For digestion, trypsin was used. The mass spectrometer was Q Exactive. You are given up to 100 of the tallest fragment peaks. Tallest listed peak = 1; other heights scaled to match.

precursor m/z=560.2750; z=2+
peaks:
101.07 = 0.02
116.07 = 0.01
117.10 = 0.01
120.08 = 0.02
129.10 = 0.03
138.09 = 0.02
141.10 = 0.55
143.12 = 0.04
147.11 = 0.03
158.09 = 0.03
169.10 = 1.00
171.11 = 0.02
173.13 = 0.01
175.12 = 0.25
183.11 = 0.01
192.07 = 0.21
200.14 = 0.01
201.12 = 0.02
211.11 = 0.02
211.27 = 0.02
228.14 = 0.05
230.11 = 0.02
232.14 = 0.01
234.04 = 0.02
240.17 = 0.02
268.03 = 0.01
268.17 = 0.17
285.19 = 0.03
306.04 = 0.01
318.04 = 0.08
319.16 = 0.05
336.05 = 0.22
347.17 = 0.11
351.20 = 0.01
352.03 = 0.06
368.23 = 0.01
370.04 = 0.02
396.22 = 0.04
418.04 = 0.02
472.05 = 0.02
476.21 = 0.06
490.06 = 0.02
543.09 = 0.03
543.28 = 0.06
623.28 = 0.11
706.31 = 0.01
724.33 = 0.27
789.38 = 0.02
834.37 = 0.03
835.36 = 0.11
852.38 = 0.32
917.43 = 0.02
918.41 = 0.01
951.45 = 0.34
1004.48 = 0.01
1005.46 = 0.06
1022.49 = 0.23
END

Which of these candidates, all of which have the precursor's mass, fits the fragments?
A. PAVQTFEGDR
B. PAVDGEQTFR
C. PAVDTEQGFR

The answer is A, PAVQTFEGDR. In terms of matched b and y ions, the counts are 11 for A, 6 for B and 6 for C.

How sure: secure
Assigned peaks: y1 (175.12), y3 (347.17), y4 (476.21), y5 (623.28), y6 (724.33), y7 (852.38), y8 (951.45), y9 (1022.49), b2 (169.10), b3 (268.17), b4 (396.22), y1-17 (158.09), y6-18 (706.31), y7-18 (834.37), y7-17 (835.36), y9-18 (1004.48), y9-17 (1005.46), a2 (141.10), a3 (240.17), a4 (368.23), internal-AV-28 (143.12), internal-AV (171.11), internal-VQ-28 (200.14), internal-VQ (228.14), internal-QT (230.11), immonium Q (101.07), immonium F (120.08)